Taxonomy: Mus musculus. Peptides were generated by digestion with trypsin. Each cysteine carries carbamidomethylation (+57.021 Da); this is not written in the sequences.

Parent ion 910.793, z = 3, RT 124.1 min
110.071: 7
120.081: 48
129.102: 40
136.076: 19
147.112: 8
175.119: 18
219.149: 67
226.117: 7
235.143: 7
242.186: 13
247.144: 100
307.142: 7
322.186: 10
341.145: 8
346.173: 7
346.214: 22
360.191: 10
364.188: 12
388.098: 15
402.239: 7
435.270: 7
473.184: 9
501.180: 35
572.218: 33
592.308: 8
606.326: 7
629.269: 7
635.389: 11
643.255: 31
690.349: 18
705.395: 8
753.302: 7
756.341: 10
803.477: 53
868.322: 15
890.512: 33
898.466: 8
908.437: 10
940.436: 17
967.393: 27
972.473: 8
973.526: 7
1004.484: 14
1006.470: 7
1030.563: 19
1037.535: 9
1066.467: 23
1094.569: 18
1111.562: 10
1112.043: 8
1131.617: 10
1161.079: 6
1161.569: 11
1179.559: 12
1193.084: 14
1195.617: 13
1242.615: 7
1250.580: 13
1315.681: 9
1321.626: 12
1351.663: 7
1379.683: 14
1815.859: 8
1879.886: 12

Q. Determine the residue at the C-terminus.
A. It is arginine (R).

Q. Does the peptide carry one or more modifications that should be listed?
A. Yes, it is modified: oxidation on M16.

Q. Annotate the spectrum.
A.
- 175.12: y1
- 322.19: y2
- 435.27: y3
- 635.39: y5
- 803.48: y7
- 402.24: y7^2+
- 890.51: y8
- 1037.54: y9
- 1094.57: y10
- 1195.62: y11
- 1379.68: y13
- 690.35: y13^2+
- 1879.89: y17
- 940.44: y17^2+
- 1004.48: y18^2+
- 1111.56: y20^2+
- 1193.08: y21^2+
- 1242.62: y22^2+
- 247.14: b2
- 346.21: b3
- 1351.66: b11
- 1030.56: y10-CH4SO
- 1131.62: y11-CH4SO
- 1815.86: y17-CH4SO
- 908.44: y17-CH4SO^2+
- 1161.08: y21-CH4SO^2+
- 592.31: b5-H2O
- 705.40: b6-H2O
- 219.15: a2
- 226.12: internal PQ
- 242.19: internal LK
- 341.15: internal PQD
- 346.17: internal VYT-H2O
- 364.19: internal VYT
- 120.08: immonium F
- 136.08: immonium Y

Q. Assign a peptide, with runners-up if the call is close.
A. VFVYTLKPQDCPSTGM(ox)SPASLLFR - near certain

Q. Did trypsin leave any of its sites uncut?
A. No missed cleavages.